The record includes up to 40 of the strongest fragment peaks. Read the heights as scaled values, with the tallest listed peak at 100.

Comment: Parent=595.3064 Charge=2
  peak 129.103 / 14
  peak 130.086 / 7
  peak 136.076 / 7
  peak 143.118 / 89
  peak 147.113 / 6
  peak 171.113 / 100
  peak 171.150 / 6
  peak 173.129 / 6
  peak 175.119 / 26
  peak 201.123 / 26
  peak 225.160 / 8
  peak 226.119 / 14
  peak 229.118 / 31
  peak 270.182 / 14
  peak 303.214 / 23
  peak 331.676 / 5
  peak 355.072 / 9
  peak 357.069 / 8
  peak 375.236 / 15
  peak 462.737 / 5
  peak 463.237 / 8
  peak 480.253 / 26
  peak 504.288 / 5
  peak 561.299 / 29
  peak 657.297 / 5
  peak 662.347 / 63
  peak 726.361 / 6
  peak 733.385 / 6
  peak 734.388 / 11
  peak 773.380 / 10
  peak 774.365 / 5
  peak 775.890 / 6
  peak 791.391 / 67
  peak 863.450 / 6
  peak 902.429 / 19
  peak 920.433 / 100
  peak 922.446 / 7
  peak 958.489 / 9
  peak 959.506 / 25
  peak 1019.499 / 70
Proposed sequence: AVVEETGESIR [99%]
Chemical formula: C49H84N14O20
Precursor error: -0.3 ppm
Matched intensity: 75%
Cleavages seen: 7 of 10
Observed mass: 1188.598 Da
Fragment ions: 143.118 (a2), 171.113 (b2), 173.129 (int SI-CO), 175.119 (y1), 201.123 (int SI), 229.118 (int VE), 270.182 (b3), 331.676 (y6^2+), 375.236 (y3), 561.299 (y5), 662.347 (y6), 773.380 (y7-H2O), 774.365 (y7-NH3), 791.391 (y7), 902.429 (y8-H2O), 920.433 (y8), 1019.499 (y9)

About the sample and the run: Digested with trypsin. What were the spectra measured on? Q Exactive HF.